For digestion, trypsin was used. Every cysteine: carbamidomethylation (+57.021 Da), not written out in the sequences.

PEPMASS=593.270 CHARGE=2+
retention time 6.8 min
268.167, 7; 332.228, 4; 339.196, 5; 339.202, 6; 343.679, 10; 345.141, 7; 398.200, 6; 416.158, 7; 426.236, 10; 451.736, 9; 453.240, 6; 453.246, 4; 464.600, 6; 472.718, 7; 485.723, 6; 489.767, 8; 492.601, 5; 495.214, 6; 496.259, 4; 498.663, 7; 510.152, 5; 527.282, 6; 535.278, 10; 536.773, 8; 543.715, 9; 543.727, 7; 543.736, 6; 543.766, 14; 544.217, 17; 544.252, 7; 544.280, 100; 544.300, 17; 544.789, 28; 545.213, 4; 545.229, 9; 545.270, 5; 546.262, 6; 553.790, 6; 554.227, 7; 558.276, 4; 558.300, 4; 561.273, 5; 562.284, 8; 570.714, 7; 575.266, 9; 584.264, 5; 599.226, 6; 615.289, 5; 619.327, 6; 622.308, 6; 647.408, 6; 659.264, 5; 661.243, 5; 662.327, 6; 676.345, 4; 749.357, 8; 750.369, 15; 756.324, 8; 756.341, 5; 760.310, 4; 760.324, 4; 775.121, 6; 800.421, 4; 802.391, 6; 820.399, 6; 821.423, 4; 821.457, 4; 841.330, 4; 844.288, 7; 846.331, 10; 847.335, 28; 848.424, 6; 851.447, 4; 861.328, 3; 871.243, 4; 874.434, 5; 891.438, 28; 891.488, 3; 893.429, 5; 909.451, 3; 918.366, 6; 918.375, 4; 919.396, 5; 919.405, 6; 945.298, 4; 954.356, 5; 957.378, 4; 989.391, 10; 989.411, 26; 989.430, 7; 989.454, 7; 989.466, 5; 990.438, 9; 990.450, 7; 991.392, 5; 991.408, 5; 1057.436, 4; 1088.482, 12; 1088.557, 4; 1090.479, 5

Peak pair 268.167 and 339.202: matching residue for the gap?
The difference is 71.035, which corresponds to alanine (A), residue mass 71.037.

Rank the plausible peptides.
1) PVAASTCS[Phospho]GKK - 98%

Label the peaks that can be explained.
544.280 = p-H3PO4(2+) | 847.335 = y7 | 891.438 = y9-H3PO4 | 989.411 = y9 | 1088.482 = y10 | 426.236 = b5 | 749.357 = y7-H3PO4 | 268.167 = b3 | 339.202 = b4 | 662.327 = y6-H3PO4 | 820.399 = y8-H3PO4 | 495.214 = y9(2+) | 527.282 = b6 | 584.264 = p-H2O(2+) | 561.273 = y5-H3PO4 | 659.264 = y5 | 756.341 = b8-H3PO4 | 760.310 = y6 | 332.228 = y3 | 918.375 = y8

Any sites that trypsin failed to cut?
It contains 1, located after K10.

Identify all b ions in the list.
b3, b4, b5 and b6.

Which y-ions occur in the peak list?
y3, y5, y6, y7, y8, y9 and y10.

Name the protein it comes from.
Protein regulator of cytokinesis 1 (PRC1, O43663), residues 525 to 535.